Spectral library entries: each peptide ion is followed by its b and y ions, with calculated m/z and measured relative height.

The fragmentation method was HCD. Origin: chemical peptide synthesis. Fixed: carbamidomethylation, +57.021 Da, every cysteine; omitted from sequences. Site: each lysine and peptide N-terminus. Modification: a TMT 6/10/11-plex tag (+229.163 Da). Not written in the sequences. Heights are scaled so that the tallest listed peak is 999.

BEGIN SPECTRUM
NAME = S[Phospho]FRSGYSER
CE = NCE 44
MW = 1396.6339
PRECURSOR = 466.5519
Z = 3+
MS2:
175.119	999 = y1
304.162	90 = y2
350.673	40 = b3++
391.194	420 = y3
397.169	60 = b1
427.709	40 = y7++
501.244	100 = y8++
547.747	30 = b7++
554.257	210 = y4
611.278	340 = y5
698.310	450 = y6
END SPECTRUM

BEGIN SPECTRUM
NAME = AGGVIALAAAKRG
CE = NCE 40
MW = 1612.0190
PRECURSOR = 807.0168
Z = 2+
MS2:
232.140	40 = y2
301.207	240 = b1
358.229	999 = b2
415.250	370 = b3
458.301	140 = y7++
514.319	450 = b4
550.361	20 = y9++
627.403	280 = b5
628.406	40 = y11++
660.435	60 = y4
691.450	40 = b11++
698.440	250 = b6
731.473	80 = y5
769.501	70 = b12++
802.510	120 = y6
811.524	140 = b7
882.561	130 = b8
915.594	90 = y7
953.598	50 = b9
986.631	170 = y8
1024.635	40 = b10
1099.715	160 = y9
1198.783	50 = y10
1255.805	40 = y11
1312.826	190 = y12
END SPECTRUM

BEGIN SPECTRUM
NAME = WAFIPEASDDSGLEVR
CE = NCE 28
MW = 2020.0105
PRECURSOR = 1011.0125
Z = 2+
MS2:
175.119	70 = y1
274.187	180 = y2
416.250	240 = b1
487.287	230 = b2
634.355	440 = b3
637.797	40 = y12++
660.367	420 = y6
747.439	999 = b4
775.394	170 = y7
973.534	80 = b6
977.453	40 = y9
1044.572	40 = b7
1048.491	100 = y10
1177.533	30 = y11
1246.631	80 = b9
1274.586	759 = y12
1361.657	150 = b10
1387.670	100 = y13
1534.738	120 = y14
1605.776	110 = y15
1747.838	40 = b14
END SPECTRUM

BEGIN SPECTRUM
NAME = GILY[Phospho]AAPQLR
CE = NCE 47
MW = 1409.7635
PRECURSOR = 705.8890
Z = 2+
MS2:
175.119	929 = y1
287.192	999 = b1
288.203	290 = y2
400.276	839 = b2
416.262	40 = y3
513.360	639 = b3
584.352	130 = y5
655.389	110 = y6
756.389	519 = b4
827.427	330 = b5
898.464	160 = b6
1011.502	30 = y8
1124.586	10 = y9
END SPECTRUM

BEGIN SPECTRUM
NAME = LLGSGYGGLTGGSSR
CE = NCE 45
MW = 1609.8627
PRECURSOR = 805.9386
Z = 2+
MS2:
175.119	490 = y1
262.151	100 = y2
343.254	999 = b1
349.183	40 = y3
406.204	70 = y4
456.338	270 = b2
463.226	170 = y5
513.360	210 = b3
564.274	180 = y6
600.392	170 = b4
657.413	370 = b5
677.358	70 = y7
734.379	60 = y8
791.401	100 = y9
820.477	90 = b6
877.498	160 = b7
934.520	260 = b8
954.464	30 = y10
1011.485	60 = y11
1047.604	30 = b9
1098.517	40 = y12
1155.539	80 = y13
1268.623	70 = y14
1436.758	30 = b14
END SPECTRUM

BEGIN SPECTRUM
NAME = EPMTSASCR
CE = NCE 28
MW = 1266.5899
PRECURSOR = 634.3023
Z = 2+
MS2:
175.119	150 = y1
359.213	999 = b1
422.182	40 = y3
455.199	40 = y8++
456.266	20 = b2
580.251	30 = y5
587.306	50 = b3
681.298	50 = y6
688.354	50 = b4
775.386	50 = b5
846.423	100 = b6
909.392	889 = y8
933.455	90 = b7
1093.486	60 = b8
END SPECTRUM

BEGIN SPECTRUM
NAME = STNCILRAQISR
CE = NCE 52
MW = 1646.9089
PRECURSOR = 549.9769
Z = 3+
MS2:
175.119	999 = y1
262.151	190 = y2
317.202	350 = b1
375.235	110 = y3
418.250	440 = b2
422.262	20 = y7++
503.294	80 = y4
532.293	659 = b3
537.800	80 = b7++
573.319	20 = b8++
574.331	250 = y5
615.840	10 = y10++
637.348	20 = b9++
692.323	260 = b4
805.408	50 = b5
918.492	30 = b6
1074.593	10 = b7
END SPECTRUM